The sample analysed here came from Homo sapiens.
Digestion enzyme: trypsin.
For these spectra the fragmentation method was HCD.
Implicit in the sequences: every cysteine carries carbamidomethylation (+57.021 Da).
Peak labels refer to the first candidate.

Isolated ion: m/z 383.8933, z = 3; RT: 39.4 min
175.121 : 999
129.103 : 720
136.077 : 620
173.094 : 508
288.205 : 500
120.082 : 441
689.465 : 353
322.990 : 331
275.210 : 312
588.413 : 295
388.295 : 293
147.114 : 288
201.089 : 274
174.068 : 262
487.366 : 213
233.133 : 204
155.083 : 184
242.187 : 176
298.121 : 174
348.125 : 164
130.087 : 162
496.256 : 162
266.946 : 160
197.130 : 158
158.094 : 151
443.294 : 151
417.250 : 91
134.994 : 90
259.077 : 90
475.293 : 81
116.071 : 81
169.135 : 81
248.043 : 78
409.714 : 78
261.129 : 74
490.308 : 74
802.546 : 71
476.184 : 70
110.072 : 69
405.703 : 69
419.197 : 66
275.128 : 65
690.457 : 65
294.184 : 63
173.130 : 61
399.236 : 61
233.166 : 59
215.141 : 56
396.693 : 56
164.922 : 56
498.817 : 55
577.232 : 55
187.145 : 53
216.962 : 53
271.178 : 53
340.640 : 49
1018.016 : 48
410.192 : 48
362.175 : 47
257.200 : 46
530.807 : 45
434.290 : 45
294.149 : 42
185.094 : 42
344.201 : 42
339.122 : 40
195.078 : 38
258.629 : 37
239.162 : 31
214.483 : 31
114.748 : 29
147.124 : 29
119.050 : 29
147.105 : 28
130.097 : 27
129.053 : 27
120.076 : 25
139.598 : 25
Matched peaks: 147.114 y1 +K; 275.210 y2 +K; 388.295 y3 +I; 487.366 y4 +V; 588.413 y5 +T; 689.465 y6 +T; 802.546 y7 +L; 475.293 y8++ +M[Oxidation]; 201.089 b2 +AE; 348.125 b3 +M[Oxidation]; 129.103 y1-H2O; 130.087 y1-NH3; 257.200 y2-H2O; 443.294 y8-CH4SO++; 530.807 y9-H2O++; 173.094 a2; 362.175 int. M[Oxidation]LT
Top candidate: AEM[Oxidation]LTTVIKK, 99%
Modified residues: oxidation on M3
Molecular formula: C50H92N12O16S
Calculated mass: 1148.6475 Da
Error: +9.2 ppm
Intensity explained: 36%
Protein match: Melanoma-associated antigen C3 (MAGEC3, Q8TD91)
Protein's organism: Homo sapiens
Neutral mass: 1148.658 Da